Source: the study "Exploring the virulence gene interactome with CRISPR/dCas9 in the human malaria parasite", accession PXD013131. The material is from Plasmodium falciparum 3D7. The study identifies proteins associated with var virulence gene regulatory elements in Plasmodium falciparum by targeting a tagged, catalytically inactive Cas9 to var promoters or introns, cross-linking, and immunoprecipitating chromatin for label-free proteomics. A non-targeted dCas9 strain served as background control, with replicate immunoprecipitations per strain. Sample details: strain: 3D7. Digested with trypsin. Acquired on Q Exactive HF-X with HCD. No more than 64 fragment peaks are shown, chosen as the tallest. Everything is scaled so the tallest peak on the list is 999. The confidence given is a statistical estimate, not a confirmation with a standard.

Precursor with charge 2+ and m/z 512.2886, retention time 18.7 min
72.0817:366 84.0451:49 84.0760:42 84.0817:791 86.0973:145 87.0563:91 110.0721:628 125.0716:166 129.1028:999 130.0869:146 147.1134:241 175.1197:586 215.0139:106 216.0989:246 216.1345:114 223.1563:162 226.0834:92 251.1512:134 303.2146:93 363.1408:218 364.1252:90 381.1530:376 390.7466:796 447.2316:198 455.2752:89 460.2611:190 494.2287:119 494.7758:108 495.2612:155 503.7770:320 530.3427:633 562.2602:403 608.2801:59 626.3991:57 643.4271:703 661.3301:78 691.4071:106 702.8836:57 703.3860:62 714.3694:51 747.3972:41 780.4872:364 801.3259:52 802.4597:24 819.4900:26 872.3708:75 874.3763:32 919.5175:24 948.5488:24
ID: NEHINIKR
Posterior probability: 99%
Modifications: none
Elemental formula: C43H74N16O13
Monoisotopic mass: 1022.5621 Da
Mass error: +0.5 ppm
Explained intensity: 62%
Order taken from the database: N1-E2
Fragment annotation: [(84.0451, "immonium E-H2O"), (84.0817, "immonium K-NH3"), (86.0973, "immonium L/I"), (87.0563, "a1"), (110.0721, "immonium H"), (175.1197, "y1"), (216.0989, "a2"), (223.1563, "int(HI-CO)"), (226.0834, "b2-H2O"), (251.1512, "int(HI)"), (303.2146, "y2"), (363.1408, "b3-H2O"), (364.1252, "b3-NH3"), (381.1530, "b3"), (390.7466, "y6^2"), (503.7770, "precursor-NH3^2"), (530.3427, "y4"), (608.2801, "b5"), (626.3991, "y5-NH3"), (643.4271, "y5"), (780.4872, "y6")]